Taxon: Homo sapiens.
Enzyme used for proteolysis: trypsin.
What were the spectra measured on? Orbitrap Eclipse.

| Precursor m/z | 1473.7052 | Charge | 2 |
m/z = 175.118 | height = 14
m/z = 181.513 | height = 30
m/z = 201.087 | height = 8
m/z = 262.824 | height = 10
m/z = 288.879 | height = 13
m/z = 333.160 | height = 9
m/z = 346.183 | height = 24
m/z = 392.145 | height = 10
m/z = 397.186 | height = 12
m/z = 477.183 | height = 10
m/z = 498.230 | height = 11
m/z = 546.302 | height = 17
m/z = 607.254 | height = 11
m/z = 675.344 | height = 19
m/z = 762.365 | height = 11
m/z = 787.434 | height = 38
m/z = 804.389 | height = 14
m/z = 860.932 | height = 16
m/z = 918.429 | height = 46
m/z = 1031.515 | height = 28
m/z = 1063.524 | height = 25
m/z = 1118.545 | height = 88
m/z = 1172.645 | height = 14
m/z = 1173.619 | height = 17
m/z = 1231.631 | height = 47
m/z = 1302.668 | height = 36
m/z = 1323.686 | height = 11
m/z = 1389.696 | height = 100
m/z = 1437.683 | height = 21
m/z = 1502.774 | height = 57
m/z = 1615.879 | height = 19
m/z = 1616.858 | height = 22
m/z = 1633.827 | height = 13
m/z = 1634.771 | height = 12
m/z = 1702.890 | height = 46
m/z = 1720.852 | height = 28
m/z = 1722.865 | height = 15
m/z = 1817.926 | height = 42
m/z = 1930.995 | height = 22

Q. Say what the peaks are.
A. 175.118 -> y1+, 201.087 -> int AE, 346.183 -> y3+, 392.145 -> int FED, 546.302 -> y5+, 607.254 -> b6-H2O+, 675.344 -> y6+, 804.389 -> y7+, 918.429 -> y8+, 1031.515 -> y9+, 1118.545 -> y10+, 1231.631 -> y11+, 1302.668 -> y12+, 1389.696 -> y13+, 1502.774 -> y14+, 1615.879 -> y15+, 1702.890 -> y16+, 1817.926 -> y17+, 1930.995 -> y18+

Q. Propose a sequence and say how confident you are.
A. GFGYAEFEDLDSLLSALSLNEESLGNR
Match probability: 0.99
Runners-up: n/a

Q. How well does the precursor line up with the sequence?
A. m/z (calc) = 1473.7038; error = +0.9 ppm.